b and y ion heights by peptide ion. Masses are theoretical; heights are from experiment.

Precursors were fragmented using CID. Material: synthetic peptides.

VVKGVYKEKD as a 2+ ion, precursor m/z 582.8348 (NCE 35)
199.1441 2 b2
262.1397 7 y2
384.2605 6 b4
391.1823 2 y3
452.2686 12 b8++
483.3289 68 b5
516.3160 100 b9++
519.2773 15 y4
533.3006 8 y9++
646.3923 7 b6
682.3406 17 y5
774.4872 7 b7
781.4091 7 y6
838.4305 53 y7
903.5298 5 b8
966.5255 14 y8

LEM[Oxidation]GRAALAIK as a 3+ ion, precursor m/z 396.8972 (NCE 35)
130.6021 1 y2++
147.1128 3 y1
243.1339 15 b2
260.1969 1 y2
302.1496 2 b5++
331.2340 2 y3
371.7503 2 y7++
373.1867 2 b7++
390.1693 1 b3
429.7287 2 b8++
444.3181 3 y4
465.2473 3 b9++
473.7787 74 y9++
538.3000 100 y10++
586.3923 1 y6
929.4873 3 b9

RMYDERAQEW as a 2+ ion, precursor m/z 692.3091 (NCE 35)
426.1951 3 b6++
451.2122 3 b3
461.7136 1 b7++
462.1983 1 y3
525.7429 7 b8++
548.7383 10 y8++
566.2391 100 b4
590.2642 36 b9++
614.2586 5 y9++
695.2817 2 b5
818.3792 81 y6
851.3829 2 b6
933.4061 2 y7
1096.4694 2 y8
1227.5099 4 y9

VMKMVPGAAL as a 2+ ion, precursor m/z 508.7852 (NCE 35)
203.1390 12 y2
231.1162 6 b2
331.1976 2 y4
359.2112 9 b3
393.7307 3 y8++
407.7193 6 b8++
428.2504 100 y5
443.2379 62 b9++
459.2510 2 y9++
490.2516 10 b4
527.3188 7 y6
589.3200 84 b5
658.3593 5 y7
686.3728 3 b6
743.3943 2 b7
786.4542 21 y8
814.4314 17 b8
885.4685 13 b9
917.4947 2 y9

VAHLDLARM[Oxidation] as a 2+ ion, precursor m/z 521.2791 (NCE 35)
166.0532 6 y1
211.1315 1 b4++
308.1717 19 b3
322.1544 4 y2
393.1915 9 y3
421.2558 12 b4
436.2263 100 y7++
438.7561 9 b8++
471.7449 12 y8++
506.2755 11 y4
536.2827 5 b5
621.3025 31 y5
649.3668 6 b6
720.4039 3 b7
734.3865 25 y6
871.4454 2 y7
876.5050 11 b8

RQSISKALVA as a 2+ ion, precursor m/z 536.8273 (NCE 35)
189.1234 4 y2
285.1670 8 b2
302.2074 1 y3
351.2314 3 y7++
372.1990 8 b3
373.2445 3 y4
386.2272 17 b7++
442.7693 42 b8++
458.7767 3 y9++
485.2831 61 b4
492.3035 100 b9++
501.3395 11 y5
572.3151 26 b5
700.4100 25 b6
701.4556 7 y7
771.4471 16 b7
884.5312 11 b8

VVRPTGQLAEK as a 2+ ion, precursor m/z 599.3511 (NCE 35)
199.1441 4 b2
276.1554 20 y2
277.1765 2 b5++
347.1925 26 y3
355.2452 37 b3
369.7165 12 b7++
422.2322 2 y8++
426.2585 32 b8++
452.2980 3 b4
460.2766 18 y4
461.7771 29 b9++
500.2827 12 y9++
526.2984 16 b10++
549.8170 9 y10++
553.3456 7 b5
588.3351 3 y5
610.3671 5 b6
645.3566 4 y6
738.4257 51 b7
746.4043 3 y7
843.4570 59 y8
851.5098 67 b8
922.5469 100 b9
999.5582 13 y9
1051.5895 100 b10

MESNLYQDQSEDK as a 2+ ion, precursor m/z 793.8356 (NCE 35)
261.0904 6 b2
262.1397 4 y2
348.1224 3 b3
391.1823 3 y3
462.1653 3 b4
478.2144 19 y4
575.2494 23 b5
606.2729 15 y5
663.7941 17 y11++
721.2999 44 y6
728.3154 4 y12++
738.3127 12 b6
849.3585 50 y7
866.3713 8 b7
981.3982 10 b8
1012.4218 100 y8
1109.4568 9 b9
1125.5059 20 y9
1196.4888 3 b10
1239.5488 9 y10
1325.5314 6 b11
1326.5808 31 y11
1440.5583 5 b12
1455.6234 1 y12

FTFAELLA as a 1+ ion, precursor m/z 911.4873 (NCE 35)
596.2715 4 b5
663.3712 4 y6
709.3555 48 b6
822.4396 100 b7

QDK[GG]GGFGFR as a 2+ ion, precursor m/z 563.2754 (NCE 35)
175.1190 12 y1
244.0928 6 b2
272.1297 1 b4++
322.1874 12 y2
374.1747 1 b6++
379.2088 50 y3
402.6854 6 b7++
441.7327 100 y7++
476.2196 6 b8++
486.2307 19 b3
499.2462 32 y8++
526.2772 83 y4
543.2521 10 b4
583.2987 25 y5
600.2736 3 b5
640.3202 68 y6
747.3420 11 b6
804.3635 3 b7
882.4581 17 y7
951.4319 4 b8
997.4850 17 y8

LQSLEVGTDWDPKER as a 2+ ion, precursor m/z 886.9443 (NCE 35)
329.1819 2 b3
529.3093 100 y4
571.3086 3 b5
601.7936 2 y10++
644.3362 7 y5
666.3149 2 y11++
670.3770 8 b6
722.8570 5 y12++
727.3985 2 b7
766.3730 18 y13++
828.4462 2 b8
830.4155 28 y6
943.4731 10 b9
945.4424 10 y7
1046.4901 10 y8
1103.5116 54 y9
1129.5524 3 b10
1202.5801 26 y10
1244.5793 39 b11
1331.6227 11 y11
1444.7067 2 y12
1531.7388 7 y13
1598.7697 2 b14

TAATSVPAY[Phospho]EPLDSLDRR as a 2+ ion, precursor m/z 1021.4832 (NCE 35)
331.2201 11 y2
345.1768 2 b4
432.2089 2 b5
446.2470 1 y3
531.2773 5 b6
550.7884 2 y9++
559.3311 2 y4
628.3301 17 b7
646.3631 26 y5
699.3672 2 b8
707.8218 16 y11++
756.3481 69 y12++
761.3900 9 y6
805.8823 15 y13++
849.3984 15 y14++
874.4741 4 y7
899.9222 22 y15++
934.4273 3 b17++
935.4407 28 y16++
942.3969 6 b9
970.9593 2 y17++
971.5269 35 y8
1071.4395 3 b10
1100.5695 10 y9
1281.5763 3 b12
1343.5991 8 y10
1396.6031 15 b13
1414.6362 8 y11
1511.6890 100 y12
1610.7574 3 y13
1697.7894 3 y14
1711.7462 6 b16
1867.8473 3 b17

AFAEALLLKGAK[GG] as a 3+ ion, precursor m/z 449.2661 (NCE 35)
219.1128 18 b2
259.1583 1 y4++
290.1499 4 b3
315.7003 2 y5++
372.2423 2 y6++
419.1925 2 b4
428.7844 1 y7++
464.3029 6 y8++
479.2920 1 b9++
490.2296 1 b5
507.8028 14 b10++
517.3093 5 y4
528.8242 15 y9++
564.3428 100 y10++
603.3137 3 b6
630.3933 10 y5
637.8770 4 y11++
716.3978 1 b7
743.4774 6 y6
829.4818 2 b8
856.5615 1 y7
927.5986 1 y8